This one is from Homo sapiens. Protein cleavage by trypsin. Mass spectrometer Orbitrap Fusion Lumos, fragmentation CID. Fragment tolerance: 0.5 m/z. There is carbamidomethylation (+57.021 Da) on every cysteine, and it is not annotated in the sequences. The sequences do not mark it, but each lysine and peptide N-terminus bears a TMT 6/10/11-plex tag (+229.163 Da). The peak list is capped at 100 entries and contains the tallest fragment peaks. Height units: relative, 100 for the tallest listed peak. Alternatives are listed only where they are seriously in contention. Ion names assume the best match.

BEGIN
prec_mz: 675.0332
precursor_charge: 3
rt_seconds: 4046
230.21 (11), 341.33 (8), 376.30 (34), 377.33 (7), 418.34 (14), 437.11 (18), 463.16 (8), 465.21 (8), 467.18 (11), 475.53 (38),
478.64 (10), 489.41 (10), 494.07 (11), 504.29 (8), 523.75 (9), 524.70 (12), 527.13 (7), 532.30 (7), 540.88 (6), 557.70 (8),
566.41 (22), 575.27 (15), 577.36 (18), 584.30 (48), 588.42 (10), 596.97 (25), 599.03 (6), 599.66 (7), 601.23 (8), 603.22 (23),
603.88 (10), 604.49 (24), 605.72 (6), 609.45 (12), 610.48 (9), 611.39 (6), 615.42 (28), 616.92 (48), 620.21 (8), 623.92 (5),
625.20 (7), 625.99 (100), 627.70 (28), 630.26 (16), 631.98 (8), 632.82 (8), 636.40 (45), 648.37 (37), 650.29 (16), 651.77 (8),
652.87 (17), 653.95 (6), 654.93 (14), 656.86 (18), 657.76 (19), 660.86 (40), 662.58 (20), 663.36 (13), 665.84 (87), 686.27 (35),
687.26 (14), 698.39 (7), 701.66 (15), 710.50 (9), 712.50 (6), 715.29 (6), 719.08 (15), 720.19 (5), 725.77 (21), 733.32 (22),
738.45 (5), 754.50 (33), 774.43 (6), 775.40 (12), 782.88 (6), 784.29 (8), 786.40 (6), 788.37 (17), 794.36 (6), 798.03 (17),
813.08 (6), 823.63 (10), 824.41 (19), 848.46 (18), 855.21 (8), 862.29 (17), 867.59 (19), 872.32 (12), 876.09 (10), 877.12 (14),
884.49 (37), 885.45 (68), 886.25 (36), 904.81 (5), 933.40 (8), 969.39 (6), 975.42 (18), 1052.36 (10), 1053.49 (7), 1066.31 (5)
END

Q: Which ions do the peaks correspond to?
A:
m/z 376.30: y(1)
m/z 475.53: y(2)
m/z 604.49: y(3)
m/z 733.32: y(4)
m/z 975.42: y(6)
m/z 566.41: y(7)++
m/z 418.34: b(2)
m/z 710.50: b(10)++
m/z 824.41: b(12)++
m/z 584.30: b(4)-H3PO4
m/z 532.30: b(8)-H3PO4++
m/z 596.97: b(9)-H3PO4++
m/z 754.50: y(11)-H3PO4++ or y(10)++
m/z 377.33: y(1) isotope

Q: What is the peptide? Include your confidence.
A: TSPS[Phospho]PIRIEEEVK, probable

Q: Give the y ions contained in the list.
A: y1, y2, y3, y4, y6 and y7.

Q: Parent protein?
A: Histone acetyltransferase KAT6B (KAT6B, Q8WYB5), residues 1300 to 1312.

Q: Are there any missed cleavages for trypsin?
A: Missed sites: 1, after R7.

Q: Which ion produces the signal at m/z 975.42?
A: m/z 975.42 = y(6); the last 6 residues (IEEEVK), charge 1+.